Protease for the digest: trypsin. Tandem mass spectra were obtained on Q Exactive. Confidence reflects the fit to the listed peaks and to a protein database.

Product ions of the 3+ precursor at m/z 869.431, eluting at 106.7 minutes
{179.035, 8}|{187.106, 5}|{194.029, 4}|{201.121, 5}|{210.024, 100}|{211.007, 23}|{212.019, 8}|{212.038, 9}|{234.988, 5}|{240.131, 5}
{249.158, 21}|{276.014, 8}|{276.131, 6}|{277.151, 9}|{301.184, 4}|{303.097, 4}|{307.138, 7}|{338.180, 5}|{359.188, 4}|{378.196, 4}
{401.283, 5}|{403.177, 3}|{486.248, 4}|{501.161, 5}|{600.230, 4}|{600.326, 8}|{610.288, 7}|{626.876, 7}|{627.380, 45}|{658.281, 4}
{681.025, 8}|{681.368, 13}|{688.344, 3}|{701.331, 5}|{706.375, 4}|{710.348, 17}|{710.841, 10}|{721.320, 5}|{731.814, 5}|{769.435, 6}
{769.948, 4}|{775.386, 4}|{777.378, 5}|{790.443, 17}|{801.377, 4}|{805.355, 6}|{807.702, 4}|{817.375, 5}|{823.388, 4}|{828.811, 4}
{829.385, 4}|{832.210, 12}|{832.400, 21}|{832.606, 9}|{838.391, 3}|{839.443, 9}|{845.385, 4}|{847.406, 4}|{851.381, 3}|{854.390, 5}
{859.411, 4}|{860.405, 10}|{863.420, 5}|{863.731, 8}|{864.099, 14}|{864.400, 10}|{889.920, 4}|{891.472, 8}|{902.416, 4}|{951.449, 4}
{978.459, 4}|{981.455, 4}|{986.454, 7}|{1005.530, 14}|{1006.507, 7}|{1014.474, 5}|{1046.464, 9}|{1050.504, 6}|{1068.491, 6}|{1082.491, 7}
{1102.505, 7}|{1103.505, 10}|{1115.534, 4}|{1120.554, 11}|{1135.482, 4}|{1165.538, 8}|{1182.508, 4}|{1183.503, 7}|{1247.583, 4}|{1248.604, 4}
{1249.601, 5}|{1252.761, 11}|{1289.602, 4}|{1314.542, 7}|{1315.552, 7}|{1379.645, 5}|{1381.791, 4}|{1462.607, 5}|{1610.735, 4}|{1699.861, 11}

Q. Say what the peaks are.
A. 401.28 y3 +ILR; 627.38 y5 +PE; 790.44 y6 +Y; 891.47 y7 +T; 1005.53 y8 +N; 1120.55 y9 +D; 1248.60 y10 +Q; 1379.65 y11 +M; 986.45 y16^2+; 1050.50 y17^2+ +K; 777.38 y19^3+ +TE; 277.15 b2 +LY; 378.20 b3 +T; 706.38 b6 +EKA; 801.38 b13^2+; 1103.51 b18^2+; 860.41 y14-H2O^2+; 981.46 b16-H2O^2+; 249.16 a2; 863.42 parent-H2O^3+; 1249.60 y10 isotope

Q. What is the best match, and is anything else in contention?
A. LYTEKAYKTEMQDNTYPEILR
Conf.: 0.99
Alternative assignments: -